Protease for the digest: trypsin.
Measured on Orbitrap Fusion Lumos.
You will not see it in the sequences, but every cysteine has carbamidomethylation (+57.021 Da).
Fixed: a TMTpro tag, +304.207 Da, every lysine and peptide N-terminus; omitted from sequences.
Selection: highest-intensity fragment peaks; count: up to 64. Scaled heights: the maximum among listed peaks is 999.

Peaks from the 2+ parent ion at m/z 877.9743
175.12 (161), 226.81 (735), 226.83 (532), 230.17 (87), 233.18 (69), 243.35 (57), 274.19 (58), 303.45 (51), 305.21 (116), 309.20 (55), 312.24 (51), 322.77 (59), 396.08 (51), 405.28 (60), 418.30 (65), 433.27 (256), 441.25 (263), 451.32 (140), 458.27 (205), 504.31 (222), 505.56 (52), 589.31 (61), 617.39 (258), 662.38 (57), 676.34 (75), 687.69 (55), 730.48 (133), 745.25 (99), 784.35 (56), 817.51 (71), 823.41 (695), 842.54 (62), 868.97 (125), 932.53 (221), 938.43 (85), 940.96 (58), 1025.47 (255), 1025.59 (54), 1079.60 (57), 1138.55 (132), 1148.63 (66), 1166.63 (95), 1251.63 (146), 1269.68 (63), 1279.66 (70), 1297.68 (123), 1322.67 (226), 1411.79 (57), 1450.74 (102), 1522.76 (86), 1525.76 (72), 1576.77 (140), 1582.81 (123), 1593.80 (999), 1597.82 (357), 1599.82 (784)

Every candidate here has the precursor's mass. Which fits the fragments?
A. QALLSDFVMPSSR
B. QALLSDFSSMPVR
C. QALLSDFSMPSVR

Which one? C, QALLSDFSMPSVR. Match counts for b and y ions: 15 for A, 18 for B and 20 for C.

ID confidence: near certain
Annotated peaks: 175.12 = y1 +R | 274.19 = y2 +V | 458.27 = y4 +PS | 589.31 = y5 +M | 676.34 = y6 +S | 823.41 = y7 +F | 938.43 = y8 +D | 1025.47 = y9 +S | 1138.55 = y10 +L | 1251.63 = y11 +L | 1322.67 = y12 +A | 433.27 = b1 +Q | 504.31 = b2 +A | 617.39 = b3 +L | 730.48 = b4 +L | 817.51 = b5 +S | 932.53 = b6 +D | 1079.60 = b7 +F | 1166.63 = b8 +S | 1297.68 = b9 +M | 441.25 = y4-NH3 | 1148.63 = b8-H2O | 1279.66 = b9-H2O | 405.28 = a1 | 1269.68 = a9 | 868.97 = precursor-H2O++ | 305.21 = tag ion